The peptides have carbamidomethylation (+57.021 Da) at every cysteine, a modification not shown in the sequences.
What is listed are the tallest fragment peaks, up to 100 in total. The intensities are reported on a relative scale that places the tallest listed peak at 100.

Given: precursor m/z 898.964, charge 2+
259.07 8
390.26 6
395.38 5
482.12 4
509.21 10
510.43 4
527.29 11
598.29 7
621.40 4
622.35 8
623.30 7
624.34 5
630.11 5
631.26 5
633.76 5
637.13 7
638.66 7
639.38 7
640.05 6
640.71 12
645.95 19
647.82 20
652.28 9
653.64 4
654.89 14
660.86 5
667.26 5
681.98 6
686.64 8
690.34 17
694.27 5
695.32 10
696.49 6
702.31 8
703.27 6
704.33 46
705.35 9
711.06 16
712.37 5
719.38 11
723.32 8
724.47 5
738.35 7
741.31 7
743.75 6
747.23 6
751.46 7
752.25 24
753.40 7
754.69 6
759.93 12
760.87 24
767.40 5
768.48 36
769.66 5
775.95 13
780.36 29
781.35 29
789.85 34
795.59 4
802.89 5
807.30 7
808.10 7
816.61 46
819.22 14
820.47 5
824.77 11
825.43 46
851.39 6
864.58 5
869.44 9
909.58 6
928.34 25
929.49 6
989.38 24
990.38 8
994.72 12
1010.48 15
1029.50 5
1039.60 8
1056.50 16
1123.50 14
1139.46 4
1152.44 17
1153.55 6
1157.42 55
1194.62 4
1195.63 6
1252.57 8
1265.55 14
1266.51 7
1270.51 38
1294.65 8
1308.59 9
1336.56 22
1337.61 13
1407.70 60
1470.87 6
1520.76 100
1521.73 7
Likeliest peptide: LVNSLLTQCHQLIEE, 0.99
Modifications: only the fixed ones
Formula: C77H129N21O26S
Share of listed intensity explained: 45%
Cleavages seen: 10 of 14
Protein's organism: Schizosaccharomyces pombe
Measured neutral mass: 1795.913 Da
Residues the ladder does not order: L1-L5
Fragment matches: 390.26 -> y3; 631.26 -> y5; 768.48 -> y6; 928.34 -> y7; 1056.50 -> y8; 1157.42 -> y9; 1270.51 -> y10; 527.29 -> b5; 741.31 -> b7; 869.44 -> b8; 1029.50 -> b9; 1294.65 -> b11; 647.82 -> b11 2+; 1407.70 -> b12; 704.33 -> b12 2+; 1520.76 -> b13; 760.87 -> b13 2+; 825.43 -> b14 2+; 259.07 -> y2-H2O; 1139.46 -> y9-H2O; 1252.57 -> y10-H2O; 509.21 -> b5-H2O; 622.35 -> b6-H2O; 723.32 -> b7-H2O; 851.39 -> b8-H2O; 769.66 -> y6 iso1; 929.49 -> y7 iso1; 1521.73 -> b13 iso1

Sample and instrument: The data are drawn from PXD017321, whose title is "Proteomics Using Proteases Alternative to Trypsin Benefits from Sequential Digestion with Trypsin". Taxonomy: Schizosaccharomyces pombe OY26. Experimental condition: strain: oy26; material: whole cell lysate; extract: in-gel digest with GluC. Protein digestion was performed with Glu-C. Fragmentation was carried out by CID, with LTQ Orbitrap Elite as the instrument. Low-resolution MS/MS; allow 0.5 m/z on fragment masses.